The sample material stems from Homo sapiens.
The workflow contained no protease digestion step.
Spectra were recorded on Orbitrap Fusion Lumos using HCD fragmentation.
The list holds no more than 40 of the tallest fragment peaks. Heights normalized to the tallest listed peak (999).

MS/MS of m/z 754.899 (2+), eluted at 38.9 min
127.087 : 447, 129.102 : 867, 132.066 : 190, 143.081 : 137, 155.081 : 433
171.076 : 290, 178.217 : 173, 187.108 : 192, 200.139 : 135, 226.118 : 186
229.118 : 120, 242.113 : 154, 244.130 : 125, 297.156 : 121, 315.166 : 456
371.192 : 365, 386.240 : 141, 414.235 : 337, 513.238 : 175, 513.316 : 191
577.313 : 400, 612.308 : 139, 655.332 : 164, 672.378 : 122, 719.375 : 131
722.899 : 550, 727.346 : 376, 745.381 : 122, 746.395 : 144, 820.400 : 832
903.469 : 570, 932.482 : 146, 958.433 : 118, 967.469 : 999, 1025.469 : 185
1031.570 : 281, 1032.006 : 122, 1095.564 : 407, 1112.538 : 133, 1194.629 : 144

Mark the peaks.
- y5, 577.313
- y8 +GAD, 820.400
- y9 +F, 967.469
- y10 +K, 1095.564
- y11 +V, 1194.629
- y12++ +D, 655.332
- y13++ +K, 719.375
- b2 +AK, 200.139
- b3 +D, 315.166
- b4 +V, 414.235
- b9, 932.482
- b13++, 672.378
- y5-CH4SO, 513.316
- y9-CH4SO, 903.469
- y10-CH4SO, 1031.570
- b3-H2O, 297.156
- a4, 386.240
- prec-CH4SO++, 722.899
- int KD, 244.130

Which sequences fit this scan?
AKDVKFGADARALM[+15.9949]
Est. probability: 99%

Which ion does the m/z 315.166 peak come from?
The signal at m/z 315.166 is annotated b3: the first 3 residues (AKD), charge 1+.

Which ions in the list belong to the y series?
y5, y8, y9, y10, y11, y12 and y13.

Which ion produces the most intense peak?
The peak at m/z 967.469 is assigned to y9, which represents the last 9 residues (FGADARALM), charge 1+.